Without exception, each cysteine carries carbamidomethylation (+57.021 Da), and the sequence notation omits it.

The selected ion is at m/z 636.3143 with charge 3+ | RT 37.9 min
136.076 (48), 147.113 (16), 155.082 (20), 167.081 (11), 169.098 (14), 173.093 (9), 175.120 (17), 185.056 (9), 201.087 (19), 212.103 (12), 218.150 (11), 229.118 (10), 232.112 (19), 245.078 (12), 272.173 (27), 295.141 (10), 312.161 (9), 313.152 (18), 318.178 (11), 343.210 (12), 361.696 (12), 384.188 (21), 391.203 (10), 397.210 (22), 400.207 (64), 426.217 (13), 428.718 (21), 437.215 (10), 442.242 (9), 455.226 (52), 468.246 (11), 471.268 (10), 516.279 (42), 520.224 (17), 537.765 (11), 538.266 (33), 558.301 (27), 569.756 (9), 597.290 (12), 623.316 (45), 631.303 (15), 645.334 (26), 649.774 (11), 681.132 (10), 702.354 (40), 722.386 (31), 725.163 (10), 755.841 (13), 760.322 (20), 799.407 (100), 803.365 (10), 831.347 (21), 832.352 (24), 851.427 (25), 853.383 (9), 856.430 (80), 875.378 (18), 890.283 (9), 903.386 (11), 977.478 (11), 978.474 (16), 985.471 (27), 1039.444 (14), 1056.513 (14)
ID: PSQAAPAVEAEGPGSSQAPR
Certainty: 99%
Monoisotopic mass: 1905.9181 Da
Mass error: +1.6 ppm
Intensity explained: 62%
Bond coverage: 16 of 19
Marked peaks: 155.082 (GP internal), 167.081 (b2-H2O), 169.098 (AP internal), 173.093 (EA-CO internal), 175.120 (y1), 201.087 (EA internal), 212.103 (GPG internal), 229.118 (VE internal), 272.173 (y2), 295.141 (b3-H2O), 313.152 (b3), 343.210 (y3), 384.188 (b4), 391.203 (y8-H2O²⁺), 397.210 (PAVE internal), 400.207 (y8²⁺), 428.718 (y9²⁺), 437.215 (b5-H2O), 455.226 (b5), 468.246 (PAVEA internal), 471.268 (y4), 558.301 (y5), 597.290 (PAVEAE internal), 623.316 (b7), 645.334 (y6), 702.354 (y7), 722.386 (b8), 799.407 (y8), 851.427 (b9), 856.430 (y9), 985.471 (y10), 1056.513 (y11)

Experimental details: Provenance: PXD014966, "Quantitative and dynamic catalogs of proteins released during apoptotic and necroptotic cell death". The sample analysed here came from Homo sapiens. Urea denaturation and sonication, DTT reduction, iodoacetamide alkylation, LysC/trypsin overnight digestion, C18 StageTip cleanup; label-free LC-MS/MS on Orbitrap instruments. Sample conditions: time: 7 h; method: label-free. The digestion used trypsin. These are HCD spectra.